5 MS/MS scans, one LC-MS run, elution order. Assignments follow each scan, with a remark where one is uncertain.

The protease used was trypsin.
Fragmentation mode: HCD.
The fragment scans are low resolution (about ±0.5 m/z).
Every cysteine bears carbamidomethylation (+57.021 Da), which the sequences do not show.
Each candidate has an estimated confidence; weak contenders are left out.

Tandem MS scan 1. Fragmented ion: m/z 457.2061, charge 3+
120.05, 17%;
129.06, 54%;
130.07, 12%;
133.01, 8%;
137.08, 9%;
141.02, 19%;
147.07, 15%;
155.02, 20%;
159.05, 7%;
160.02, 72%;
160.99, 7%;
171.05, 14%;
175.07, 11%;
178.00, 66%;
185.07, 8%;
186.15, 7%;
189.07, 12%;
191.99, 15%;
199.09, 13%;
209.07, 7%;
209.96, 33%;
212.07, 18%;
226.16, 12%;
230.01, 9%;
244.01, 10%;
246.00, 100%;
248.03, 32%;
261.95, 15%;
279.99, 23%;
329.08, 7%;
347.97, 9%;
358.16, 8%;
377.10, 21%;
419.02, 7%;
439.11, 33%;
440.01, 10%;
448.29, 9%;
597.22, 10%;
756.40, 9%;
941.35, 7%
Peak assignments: nothing assigned
Likeliest peptide: none found
Neutral mass: 1368.596 Da

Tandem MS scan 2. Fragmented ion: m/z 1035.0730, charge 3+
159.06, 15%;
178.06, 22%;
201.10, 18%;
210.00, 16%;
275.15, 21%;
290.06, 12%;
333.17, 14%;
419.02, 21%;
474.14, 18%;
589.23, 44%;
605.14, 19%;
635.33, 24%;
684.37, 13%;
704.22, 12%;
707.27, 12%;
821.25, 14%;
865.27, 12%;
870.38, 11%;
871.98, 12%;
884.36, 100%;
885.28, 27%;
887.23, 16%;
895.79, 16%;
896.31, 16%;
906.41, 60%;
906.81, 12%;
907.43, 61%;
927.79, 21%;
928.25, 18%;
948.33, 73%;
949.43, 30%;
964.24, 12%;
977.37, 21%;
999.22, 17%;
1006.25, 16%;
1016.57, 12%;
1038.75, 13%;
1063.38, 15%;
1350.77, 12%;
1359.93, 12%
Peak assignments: y7 870.38; y16^2+ 964.24; b2 201.10; b10^2+ 589.23; b15^2+ 895.79; b25^3+ 977.37
Likeliest peptide: TVDYCASENHGCEHECVNADGSYLCR 0.30
Neutral mass: 3102.197 Da

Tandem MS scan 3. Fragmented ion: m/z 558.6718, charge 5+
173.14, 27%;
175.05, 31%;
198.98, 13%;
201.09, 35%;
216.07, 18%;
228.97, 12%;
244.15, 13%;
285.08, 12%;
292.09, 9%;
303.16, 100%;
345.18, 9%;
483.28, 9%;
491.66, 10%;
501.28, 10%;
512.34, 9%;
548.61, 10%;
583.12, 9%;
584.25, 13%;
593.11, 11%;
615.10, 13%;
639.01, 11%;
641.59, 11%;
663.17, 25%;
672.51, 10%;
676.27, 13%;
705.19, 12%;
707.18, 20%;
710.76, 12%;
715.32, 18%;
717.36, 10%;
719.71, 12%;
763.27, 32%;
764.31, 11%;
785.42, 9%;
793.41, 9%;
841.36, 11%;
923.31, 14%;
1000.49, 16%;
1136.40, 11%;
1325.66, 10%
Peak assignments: nothing assigned
Likeliest peptide: unassigned
Neutral mass: 2788.323 Da

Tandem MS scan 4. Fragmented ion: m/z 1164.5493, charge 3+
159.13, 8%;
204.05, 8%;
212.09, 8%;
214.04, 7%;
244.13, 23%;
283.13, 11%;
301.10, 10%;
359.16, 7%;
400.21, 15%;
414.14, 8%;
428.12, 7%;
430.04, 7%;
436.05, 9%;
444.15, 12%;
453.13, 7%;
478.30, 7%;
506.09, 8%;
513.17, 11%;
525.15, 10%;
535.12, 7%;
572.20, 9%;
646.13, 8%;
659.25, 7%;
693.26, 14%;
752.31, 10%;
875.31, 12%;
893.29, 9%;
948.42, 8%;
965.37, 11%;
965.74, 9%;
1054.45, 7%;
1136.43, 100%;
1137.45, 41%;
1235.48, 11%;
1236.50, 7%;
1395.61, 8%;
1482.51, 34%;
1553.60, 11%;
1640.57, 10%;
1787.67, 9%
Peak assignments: nothing assigned
Likeliest peptide: not identified
Neutral mass: 3490.626 Da

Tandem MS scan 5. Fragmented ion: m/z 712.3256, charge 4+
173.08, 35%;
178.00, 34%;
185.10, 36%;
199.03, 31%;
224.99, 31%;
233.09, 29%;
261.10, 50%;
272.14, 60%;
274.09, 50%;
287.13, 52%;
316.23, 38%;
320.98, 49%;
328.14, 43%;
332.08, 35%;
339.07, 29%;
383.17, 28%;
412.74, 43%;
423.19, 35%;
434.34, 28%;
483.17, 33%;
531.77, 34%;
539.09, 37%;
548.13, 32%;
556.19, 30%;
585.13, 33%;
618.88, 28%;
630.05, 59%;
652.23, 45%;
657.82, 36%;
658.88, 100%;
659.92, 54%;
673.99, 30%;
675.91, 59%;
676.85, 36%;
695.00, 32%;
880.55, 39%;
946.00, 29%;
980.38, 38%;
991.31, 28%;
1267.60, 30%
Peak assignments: nothing assigned
Likeliest peptide: no reliable match
Neutral mass: 2845.273 Da